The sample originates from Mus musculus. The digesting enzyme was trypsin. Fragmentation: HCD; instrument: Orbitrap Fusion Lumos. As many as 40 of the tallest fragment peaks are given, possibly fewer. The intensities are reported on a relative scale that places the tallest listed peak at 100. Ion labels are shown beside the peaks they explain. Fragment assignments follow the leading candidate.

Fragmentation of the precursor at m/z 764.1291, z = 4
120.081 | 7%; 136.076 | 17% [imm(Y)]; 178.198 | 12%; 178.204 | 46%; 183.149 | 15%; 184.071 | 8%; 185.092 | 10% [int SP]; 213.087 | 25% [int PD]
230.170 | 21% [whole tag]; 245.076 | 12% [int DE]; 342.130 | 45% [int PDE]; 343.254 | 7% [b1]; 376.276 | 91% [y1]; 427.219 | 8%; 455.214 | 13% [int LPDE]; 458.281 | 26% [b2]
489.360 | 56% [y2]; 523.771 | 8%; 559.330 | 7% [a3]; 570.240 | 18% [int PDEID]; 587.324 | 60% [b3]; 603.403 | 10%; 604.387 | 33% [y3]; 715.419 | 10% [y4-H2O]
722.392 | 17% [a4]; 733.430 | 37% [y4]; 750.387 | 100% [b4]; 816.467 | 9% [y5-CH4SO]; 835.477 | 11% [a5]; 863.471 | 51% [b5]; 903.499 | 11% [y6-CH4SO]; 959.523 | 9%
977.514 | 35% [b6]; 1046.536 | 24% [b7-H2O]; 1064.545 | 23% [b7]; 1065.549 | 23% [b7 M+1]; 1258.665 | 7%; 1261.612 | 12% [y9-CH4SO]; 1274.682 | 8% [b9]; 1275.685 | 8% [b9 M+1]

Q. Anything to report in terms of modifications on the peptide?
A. Yes (a TMT 6/10/11-plex tag on the N-terminus, oxidation on M18 and a TMT 6/10/11-plex tag on K22).

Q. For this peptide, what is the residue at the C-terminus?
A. Lysine (K)

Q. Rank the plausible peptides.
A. [+229.1629]-LDEYLNSPLPDEIDENSM[+15.9949]EDIK[+229.1629]
Confidence in the match: very strong, 98%

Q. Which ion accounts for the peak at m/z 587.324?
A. For m/z 587.324, the assignment is b3: the first 3 residues (LDE), charge 1+.

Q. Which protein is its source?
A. Chloride intracellular channel protein 4 (Clic4, Q9QYB1), residues 151 to 172.

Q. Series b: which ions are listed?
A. b1, b2, b3, b4, b5, b6, b7 and b9.

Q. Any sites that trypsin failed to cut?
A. None were missed.